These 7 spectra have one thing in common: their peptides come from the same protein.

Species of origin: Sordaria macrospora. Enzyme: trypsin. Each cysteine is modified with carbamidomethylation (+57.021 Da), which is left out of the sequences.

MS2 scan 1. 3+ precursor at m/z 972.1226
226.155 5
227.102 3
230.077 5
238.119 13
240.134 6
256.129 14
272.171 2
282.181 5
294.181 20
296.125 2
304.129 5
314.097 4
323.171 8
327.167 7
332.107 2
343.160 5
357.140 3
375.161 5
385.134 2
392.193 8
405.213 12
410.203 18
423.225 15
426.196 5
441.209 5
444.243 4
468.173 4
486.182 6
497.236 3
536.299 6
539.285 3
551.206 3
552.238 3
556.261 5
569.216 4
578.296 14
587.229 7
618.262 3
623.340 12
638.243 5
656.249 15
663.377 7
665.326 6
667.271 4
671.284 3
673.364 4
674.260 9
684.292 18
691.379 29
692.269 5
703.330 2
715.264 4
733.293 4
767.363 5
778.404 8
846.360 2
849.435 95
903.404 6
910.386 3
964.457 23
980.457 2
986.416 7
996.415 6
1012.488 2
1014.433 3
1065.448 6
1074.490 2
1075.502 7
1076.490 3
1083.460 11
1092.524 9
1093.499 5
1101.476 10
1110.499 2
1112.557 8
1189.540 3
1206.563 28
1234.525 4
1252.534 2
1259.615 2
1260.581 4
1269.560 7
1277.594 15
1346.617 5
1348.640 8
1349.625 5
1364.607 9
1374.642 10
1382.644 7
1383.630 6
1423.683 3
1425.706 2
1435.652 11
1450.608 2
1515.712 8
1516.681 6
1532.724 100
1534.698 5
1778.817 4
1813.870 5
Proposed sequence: EDSATTSPGPASPALPSAANQDPESIEFK [confident]
What each peak is: y14 = 1532.72; y7 = 849.44; y10 = 1206.56; y8 = 964.46; y2 = 294.18; internal PGPAS = 410.20; y3 = 423.23; y11 = 1277.59; internal PAS = 256.13; internal PAS-H2O = 238.12; y5 = 623.34; y3-H2O = 405.21; b12-H2O = 1083.46; y13 = 1435.65; b12 = 1101.48; b15-H2O = 1364.61; b7-H2O = 674.26; y9 = 1092.52; internal PGPA = 323.17; y14-NH3 = 1515.71; y12 = 1348.64; b15 = 1382.64; internal ASPA = 327.17; b6-H2O = 587.23; b14 = 1269.56; y9-NH3 = 1075.50; y4 = 536.30; b5-H2O = 486.18; b11-H2O = 996.42; b7 = 692.27; internal TSPG = 343.16; internal PAL = 282.18; internal PSAAN = 441.21; internal PESIE = 556.26; y17 = 1813.87; b3-H2O = 314.10; y11-NH3 = 1260.58; internal PE = 227.10; b11 = 1014.43; y10-NH3 = 1189.54; b3 = 332.11; b9 = 846.36; y9-H2O = 1074.49; internal PESIEF = 703.33; b4-H2O = 385.13

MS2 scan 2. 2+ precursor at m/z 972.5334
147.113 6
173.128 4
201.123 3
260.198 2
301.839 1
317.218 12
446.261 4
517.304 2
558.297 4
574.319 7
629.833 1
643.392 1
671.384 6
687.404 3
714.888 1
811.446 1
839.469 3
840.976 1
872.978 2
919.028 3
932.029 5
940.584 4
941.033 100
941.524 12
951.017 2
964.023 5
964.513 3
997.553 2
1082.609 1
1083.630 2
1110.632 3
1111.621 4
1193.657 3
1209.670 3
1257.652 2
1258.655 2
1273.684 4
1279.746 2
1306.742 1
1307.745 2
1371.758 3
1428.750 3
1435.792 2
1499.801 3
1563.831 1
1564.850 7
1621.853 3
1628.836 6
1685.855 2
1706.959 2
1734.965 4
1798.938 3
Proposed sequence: TVSGGRLPAGTLM[+15.9949]LGAEGIK [confident]
What each peak is: y3 = 317.22; y6 = 574.32; y1 = 147.11; b7 = 671.38; precursor-NH3++ = 964.02; b6 = 558.30; y4 = 446.26; y13 = 1273.68; a2 = 173.13; b9 = 839.47; y7 = 687.40; b12 = 1110.63; b13-CH4SO = 1193.66; b2 = 201.12; b13 isotope = 1258.66; b14-CH4SO isotope = 1307.75; y2 = 260.20; b13 = 1257.65; b11 = 997.55; y5 = 517.30; b14-CH4SO = 1306.74; a7 = 643.39

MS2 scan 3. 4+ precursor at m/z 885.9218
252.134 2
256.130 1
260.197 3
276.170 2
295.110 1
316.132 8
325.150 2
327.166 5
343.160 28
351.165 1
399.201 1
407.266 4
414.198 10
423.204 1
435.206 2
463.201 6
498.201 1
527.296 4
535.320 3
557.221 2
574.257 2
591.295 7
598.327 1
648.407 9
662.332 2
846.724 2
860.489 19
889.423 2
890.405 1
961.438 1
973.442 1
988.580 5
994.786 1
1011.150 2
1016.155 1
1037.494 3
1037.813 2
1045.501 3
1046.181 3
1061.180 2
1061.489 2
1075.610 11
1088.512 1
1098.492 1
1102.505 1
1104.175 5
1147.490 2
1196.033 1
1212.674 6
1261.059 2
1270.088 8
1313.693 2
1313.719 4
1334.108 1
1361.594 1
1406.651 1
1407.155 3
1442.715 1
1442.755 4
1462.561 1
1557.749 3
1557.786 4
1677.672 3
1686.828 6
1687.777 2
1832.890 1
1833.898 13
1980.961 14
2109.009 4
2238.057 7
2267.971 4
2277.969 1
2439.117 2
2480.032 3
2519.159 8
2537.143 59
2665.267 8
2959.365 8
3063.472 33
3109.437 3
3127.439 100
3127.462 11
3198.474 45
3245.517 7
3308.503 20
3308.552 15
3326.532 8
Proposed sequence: DVQAPAM[+15.9949]FKPSDEQFFEDETHSKPDIQFLK [confident]
What each peak is: y21 = 2537.14; y27 = 3198.47; y26-CH4SO = 3063.47; b3 = 343.16; y7 = 860.49; y28-H2O = 3308.55; y16 = 1980.96; y15 = 1833.90; y26 = 3127.46; y9 = 1075.61; b4 = 414.20; y5 = 648.41; internal PAM[+15.9949] = 316.13; y22 = 2665.27; y21-H2O = 2519.16; y24 = 2959.37; y28 = 3326.53; y18 = 2238.06; internal PAM[+15.9949]FK = 591.30; internal PAM[+15.9949]F = 463.20; y14 = 1686.83; y10 = 1212.67; y8 = 988.58; y3 = 407.27; y13 = 1557.79; y11 = 1313.72; y17 = 2109.01; y12 = 1442.76; y26-H2O = 3109.44; y4 = 535.32; y2 = 260.20; b3-H2O = 325.15; internal FK = 276.17; internal PSDEQ = 557.22; y10-NH3++ = 598.33; internal M[+15.9949]F = 295.11; internal M[+15.9949]FK = 423.20

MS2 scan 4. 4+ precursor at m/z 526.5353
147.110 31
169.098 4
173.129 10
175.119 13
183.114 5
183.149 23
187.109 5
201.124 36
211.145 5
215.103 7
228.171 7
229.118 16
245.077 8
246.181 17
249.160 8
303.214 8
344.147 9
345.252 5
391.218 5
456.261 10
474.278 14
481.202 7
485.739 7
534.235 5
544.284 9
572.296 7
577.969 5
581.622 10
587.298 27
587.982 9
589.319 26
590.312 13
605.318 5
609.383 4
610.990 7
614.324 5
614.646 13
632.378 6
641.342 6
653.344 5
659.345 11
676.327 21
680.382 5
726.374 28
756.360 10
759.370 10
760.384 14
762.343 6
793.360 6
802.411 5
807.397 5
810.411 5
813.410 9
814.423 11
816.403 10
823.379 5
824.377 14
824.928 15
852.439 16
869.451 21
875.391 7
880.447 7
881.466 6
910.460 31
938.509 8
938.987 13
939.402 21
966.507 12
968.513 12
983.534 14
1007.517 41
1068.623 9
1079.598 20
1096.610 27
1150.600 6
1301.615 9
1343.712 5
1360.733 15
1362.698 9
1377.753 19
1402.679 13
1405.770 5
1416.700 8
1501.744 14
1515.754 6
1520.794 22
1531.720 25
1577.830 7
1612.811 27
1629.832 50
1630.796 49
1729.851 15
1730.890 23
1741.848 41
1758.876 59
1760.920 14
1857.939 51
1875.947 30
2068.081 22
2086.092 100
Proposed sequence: KVDLQNERLPPSHDEVVK [confident]
What each peak is: b15 = 1758.88; b16 = 1857.94; b14 = 1629.83; y14-NH3 = 1630.80; b15-NH3 = 1741.85; y9 = 1007.52; internal DL-CO = 201.12; y1 = 147.11; y8 = 910.46; y16 = 1875.95; y6 = 726.37; b14-NH3 = 1612.81; b9 = 1096.61; y5 = 589.32; a15 = 1730.89; b9-NH3 = 1079.60; b12 = 1377.75; y2 = 246.18; internal DL = 229.12; b12-NH3 = 1360.73; b8 = 983.53; y13++ = 760.38; y15 = 1760.92; b8-NH3 = 966.51; y3++ = 173.13; a9 = 1068.62; y7 = 813.41; internal DEV = 344.15; internal DE = 245.08; y5-NH3 = 572.30; internal VD = 215.10; internal HDEV = 481.20; b2 = 228.17; b2-NH3 = 211.15; internal VD-CO = 187.11; y3 = 345.25; b7-NH3 = 810.41; b6-H2O = 680.38

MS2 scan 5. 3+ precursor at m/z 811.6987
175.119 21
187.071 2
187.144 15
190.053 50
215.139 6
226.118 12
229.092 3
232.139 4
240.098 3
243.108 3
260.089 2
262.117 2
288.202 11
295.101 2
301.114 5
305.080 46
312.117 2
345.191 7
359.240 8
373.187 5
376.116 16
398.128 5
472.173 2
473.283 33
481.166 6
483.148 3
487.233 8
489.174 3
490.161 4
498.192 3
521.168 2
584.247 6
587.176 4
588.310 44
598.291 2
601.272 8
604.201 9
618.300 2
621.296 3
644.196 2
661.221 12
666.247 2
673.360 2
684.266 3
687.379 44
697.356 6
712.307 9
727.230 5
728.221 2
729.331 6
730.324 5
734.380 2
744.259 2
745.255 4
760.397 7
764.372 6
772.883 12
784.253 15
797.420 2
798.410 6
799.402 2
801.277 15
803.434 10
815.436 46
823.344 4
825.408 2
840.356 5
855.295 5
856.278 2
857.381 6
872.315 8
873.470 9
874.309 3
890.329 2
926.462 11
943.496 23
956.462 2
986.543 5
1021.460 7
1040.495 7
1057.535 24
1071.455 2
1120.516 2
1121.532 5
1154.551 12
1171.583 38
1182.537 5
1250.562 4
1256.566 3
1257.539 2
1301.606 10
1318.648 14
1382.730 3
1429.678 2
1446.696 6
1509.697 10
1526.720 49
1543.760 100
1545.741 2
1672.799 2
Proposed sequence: [+42.0106]-M[+15.9949]DANNGTGAPGAFNNQQVDNAIR [confident]
What each peak is: y14 = 1543.76; b1 = 190.05; y14-NH3 = 1526.72; b2 = 305.08; y7 = 815.44; y5 = 588.31; y6 = 687.38; y10 = 1171.58; y4 = 473.28; y9 = 1057.54; y8 = 943.50; y1 = 175.12; b3 = 376.12; b8-H2O = 801.28; y11 = 1318.65; b6 = 661.22; internal GAP = 226.12; y10-NH3 = 1154.55; y2 = 288.20; y8-NH3 = 926.46; b5 = 604.20; internal PGAFNN = 601.27; b9-H2O = 872.32; internal PGAFN = 487.23; y3 = 359.24; y7-NH3 = 798.41; y13 = 1446.70; internal PGAF = 373.19; internal DAN = 301.11; b5-NH3 = 587.18; b4 = 490.16; internal NN = 229.09; internal NQ = 243.11; internal DA = 187.07; internal FN = 262.12; b9 = 890.33; b6-NH3 = 644.20; b7-H2O = 744.26; b3-CH4SO = 312.12; y7-H2O = 797.42; y13-NH3 = 1429.68

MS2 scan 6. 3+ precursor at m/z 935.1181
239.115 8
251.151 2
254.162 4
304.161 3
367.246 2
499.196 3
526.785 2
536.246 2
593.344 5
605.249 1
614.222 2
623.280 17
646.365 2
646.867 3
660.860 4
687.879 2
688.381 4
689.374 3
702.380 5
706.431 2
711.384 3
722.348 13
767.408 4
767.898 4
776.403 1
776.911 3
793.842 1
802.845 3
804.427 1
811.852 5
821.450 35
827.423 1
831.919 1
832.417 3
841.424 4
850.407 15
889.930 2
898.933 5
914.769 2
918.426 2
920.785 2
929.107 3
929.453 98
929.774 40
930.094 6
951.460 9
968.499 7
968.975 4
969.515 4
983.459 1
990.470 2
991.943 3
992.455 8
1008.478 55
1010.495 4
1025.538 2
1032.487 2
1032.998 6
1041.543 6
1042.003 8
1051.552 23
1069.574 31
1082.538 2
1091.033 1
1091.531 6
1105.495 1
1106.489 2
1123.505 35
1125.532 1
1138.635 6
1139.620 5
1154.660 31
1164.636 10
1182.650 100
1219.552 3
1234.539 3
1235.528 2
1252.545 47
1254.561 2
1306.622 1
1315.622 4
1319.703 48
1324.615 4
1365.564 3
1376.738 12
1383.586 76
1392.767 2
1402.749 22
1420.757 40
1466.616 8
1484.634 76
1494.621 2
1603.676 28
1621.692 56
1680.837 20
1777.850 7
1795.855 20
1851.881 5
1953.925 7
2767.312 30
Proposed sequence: RPLPEIDFTIHTMEDGTQVSTMER [confident]
What each peak is: b10 = 1182.65; y12 = 1383.59; y13 = 1484.63; y14 = 1621.69; y9 = 1008.48; b11 = 1319.70; y11 = 1252.55; b12 = 1420.76; b7 = 821.45; y10 = 1123.51; a10 = 1154.66; b9 = 1069.57; y14-H2O = 1603.68; b9-H2O = 1051.55; b12-H2O = 1402.75; b15 = 1795.86; b14 = 1680.84; y5 = 623.28; y7 = 850.41; y6 = 722.35; b10-H2O = 1164.64; y8 = 951.46; y13-H2O = 1466.62; internal HT = 239.12; b17 = 1953.93; b15-H2O = 1777.85; b5 = 593.34; b2 = 254.16; b14-NH3++ = 832.42; internal HTME = 499.20; precursor-H2O+++ = 929.11; y12-H2O = 1365.56; y17++ = 991.94; y11-H2O = 1234.54; y2 = 304.16; a12 = 1392.77; y4 = 536.25; b15-NH3++ = 889.93; b18-H2O++ = 1032.49; internal IH = 251.15; b3 = 367.25; y9-H2O = 990.47; y10-H2O isotope = 1106.49; y11-NH3 = 1235.53; y10-H2O = 1105.50; b14-H2O++ = 831.92; b13++ = 776.40; b7-NH3 = 804.43; b19++ = 1091.03

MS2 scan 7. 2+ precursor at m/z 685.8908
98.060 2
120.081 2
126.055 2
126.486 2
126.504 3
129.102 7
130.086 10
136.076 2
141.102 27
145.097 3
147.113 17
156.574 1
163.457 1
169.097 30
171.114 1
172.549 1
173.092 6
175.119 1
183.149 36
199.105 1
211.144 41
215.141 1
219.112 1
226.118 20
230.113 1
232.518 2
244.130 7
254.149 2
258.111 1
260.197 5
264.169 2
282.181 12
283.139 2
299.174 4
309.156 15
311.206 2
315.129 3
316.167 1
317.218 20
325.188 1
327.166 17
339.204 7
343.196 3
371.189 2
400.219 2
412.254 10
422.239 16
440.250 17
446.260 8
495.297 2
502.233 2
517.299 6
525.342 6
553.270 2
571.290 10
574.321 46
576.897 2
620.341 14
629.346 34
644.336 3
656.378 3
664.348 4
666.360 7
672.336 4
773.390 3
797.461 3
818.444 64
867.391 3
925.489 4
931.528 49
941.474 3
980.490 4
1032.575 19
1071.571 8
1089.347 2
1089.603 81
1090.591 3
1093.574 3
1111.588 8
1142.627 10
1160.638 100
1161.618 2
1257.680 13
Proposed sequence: LPAGTLMLGAEGIK [confident]
What each peak is: y12 = 1160.64; y11 = 1089.60; y8 = 818.44; y9 = 931.53; y6 = 574.32; b2 = 211.14; a2 = 183.15; y13++ = 629.35; internal PA = 169.10; internal PA-CO = 141.10; y3 = 317.22; internal PAG = 226.12; y10 = 1032.58; b5 = 440.25; internal PAGT = 327.17; y1 = 147.11; b5-H2O = 422.24; y13-H2O++ = 620.34; y13 = 1257.68; b3 = 282.18; y1-NH3 = 130.09; y12-H2O = 1142.63; internal PAGTLM = 571.29; a5 = 412.25; b12 = 1111.59; y4 = 446.26; y1-H2O = 129.10; b7-H2O = 666.36; b4 = 339.20; y5 = 517.30; y2 = 260.20; internal GAEG = 315.13; b12-H2O = 1093.57; b8 = 797.46; internal AGTL = 343.20; a4 = 311.21; b3-H2O = 264.17; internal TL = 215.14; internal LG = 171.11; internal AGT = 230.11; internal GAE = 258.11

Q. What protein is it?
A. Serine/threonine-protein phosphatase (SMACR_02648, A0A8S9A841).

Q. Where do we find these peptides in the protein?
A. MDANNGTGAPGAFNNQQVDNAIR (1-23), RPLPEIDFTIHTMEDGTQVSTMER (29-52), DVQAPAMFKPSDEQFFEDETHSKPDIQFLK (56-85), EDSATTSPGPASPALPSAANQDPESIEFK (417-445), TVSGGRLPAGTLMLGAEGIK (478-497), LPAGTLMLGAEGIK (484-497), KVDLQNERLPPSHDEVVK (508-525).

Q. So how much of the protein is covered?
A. Residue count: 144 covered of 562 total (26%).